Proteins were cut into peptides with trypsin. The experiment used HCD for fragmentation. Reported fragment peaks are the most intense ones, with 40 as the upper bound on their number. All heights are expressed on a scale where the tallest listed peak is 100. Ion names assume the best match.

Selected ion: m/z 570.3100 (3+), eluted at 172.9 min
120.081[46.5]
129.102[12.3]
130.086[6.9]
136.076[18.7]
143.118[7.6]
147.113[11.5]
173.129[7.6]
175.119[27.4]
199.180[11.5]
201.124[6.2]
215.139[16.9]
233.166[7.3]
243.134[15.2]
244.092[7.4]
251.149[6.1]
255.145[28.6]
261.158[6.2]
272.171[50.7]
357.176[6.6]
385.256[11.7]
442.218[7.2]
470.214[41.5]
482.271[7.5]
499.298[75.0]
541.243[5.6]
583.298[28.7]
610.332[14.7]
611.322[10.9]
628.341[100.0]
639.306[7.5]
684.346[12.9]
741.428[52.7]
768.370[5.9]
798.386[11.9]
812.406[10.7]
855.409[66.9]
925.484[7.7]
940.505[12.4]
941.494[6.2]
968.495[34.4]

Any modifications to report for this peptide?
Yes, this peptide has carbamylation on the N-terminus.

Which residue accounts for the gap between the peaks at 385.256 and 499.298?
Gap of 114.042 observed, consistent with residue mass 114.043 for asparagine (N).

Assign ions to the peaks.
120.081 immonium F; 175.119 y1; 215.139 int. IT; 243.134 int. LE; 244.092 int. EN; 251.149 int. HI; 255.145 y2-17; 272.171 y2; 357.176 int. LEN; 385.256 y3; 442.218 a4; 470.214 b4; 482.271 y4-17; 499.298 y4; 583.298 b5; 610.332 y5-18; 628.341 y5; 684.346 b6; 741.428 y6; 798.386 b8; 855.409 b9; 940.505 a10; 968.495 b10

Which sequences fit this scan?
[+43.0058]-AFAHITGGGLLENIPR
Conf.: 0.90